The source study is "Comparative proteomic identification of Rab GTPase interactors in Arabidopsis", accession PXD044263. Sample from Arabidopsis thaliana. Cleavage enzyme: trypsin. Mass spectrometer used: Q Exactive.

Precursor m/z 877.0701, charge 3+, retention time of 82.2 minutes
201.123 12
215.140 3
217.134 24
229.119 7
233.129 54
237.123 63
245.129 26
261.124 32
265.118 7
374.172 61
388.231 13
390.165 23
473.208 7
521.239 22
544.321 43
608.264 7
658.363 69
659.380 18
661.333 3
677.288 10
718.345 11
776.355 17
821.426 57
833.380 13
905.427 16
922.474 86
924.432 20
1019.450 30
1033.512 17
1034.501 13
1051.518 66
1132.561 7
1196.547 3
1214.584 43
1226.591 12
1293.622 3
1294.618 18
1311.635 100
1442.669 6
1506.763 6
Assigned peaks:
388.231 y(3)
544.321 y(5)
658.363 y(6)
821.426 y(7)
922.474 y(8)
1051.518 y(9)
1214.584 y(10)
1311.635 y(11)
1442.669 y(12)
265.118 b(2)
1033.512 y(9)-H2O
1293.622 y(11)-H2O
1294.618 y(11)-NH3
237.123 a(2)
201.123 int(VE-CO)
217.134 int(PF-CO)
229.119 int(VE)
233.129 int(YP-CO)
245.129 int(PF)
261.124 int(YP)
374.172 int(PFE)
390.165 int(PYE)
521.239 int(PFEF)
ID: TYPFEFSSVEMPYETYNGVNVR
Reliability: high, 90%
Modifications: none | Elemental formula: C120H169N27O38S | Calculated monoisotopic mass: 2628.1843 Da | Mass error: +1.6 ppm | Intensity explained: 81% | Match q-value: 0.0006 | Species: Arabidopsis thaliana | Precursor neutral mass: 2628.188 Da | Order not fixed by the main ion series: T1-Y2, P3-E10, G18-V19, N20-R22